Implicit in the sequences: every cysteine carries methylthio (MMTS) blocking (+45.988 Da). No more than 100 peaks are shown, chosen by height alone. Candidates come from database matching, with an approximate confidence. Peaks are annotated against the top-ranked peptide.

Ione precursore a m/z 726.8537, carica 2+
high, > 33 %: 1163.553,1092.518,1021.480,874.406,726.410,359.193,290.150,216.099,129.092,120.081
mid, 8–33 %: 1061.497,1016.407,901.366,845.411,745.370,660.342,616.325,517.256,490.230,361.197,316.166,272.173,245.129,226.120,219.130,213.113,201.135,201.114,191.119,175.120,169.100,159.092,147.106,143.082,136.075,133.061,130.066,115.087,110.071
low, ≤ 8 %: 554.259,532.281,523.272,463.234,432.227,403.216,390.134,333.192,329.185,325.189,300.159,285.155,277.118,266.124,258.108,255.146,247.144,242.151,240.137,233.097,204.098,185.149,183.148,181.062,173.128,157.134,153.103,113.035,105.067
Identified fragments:
| m/z | ion |
|---|---|
| 175.120 | y1 |
| 272.173 | y2 |
| 403.216 | y3 |
| 517.256 | y4 |
| 616.325 | y5 |
| 745.370 | y6 |
| 874.406 | y7 |
| 1021.480 | y8 |
| 1092.518 | y9 |
| 1163.553 | y10 |
| 143.082 | b2 |
| 290.150 | b3 |
| 432.227 | b5 |
| 255.146 | y2-17 |
| 115.087 | a2 |
| 277.118 | int(FE) |
| 120.081 | immonium F |
Match: AAFAAFEEVNMPR (prob. 0.99)
Modifications: none
Chemical formula: C65H97N17O19S
Bond coverage: 11 of 12
Order not shown by the fragments: none

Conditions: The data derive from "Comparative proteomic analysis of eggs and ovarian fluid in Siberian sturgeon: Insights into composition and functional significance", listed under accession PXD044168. The biological material was derived from Acipenser baerii. Comparative proteomic study of eggs and ovarian fluid collected from the same five hormonally stimulated Siberian sturgeon females in the spawning season. The aim was to characterise the protein composition of both materials and identify differentially abundant proteins and their functions. The proteins underwent trypsin digestion. Instrument = Orbitrap Exploris 480.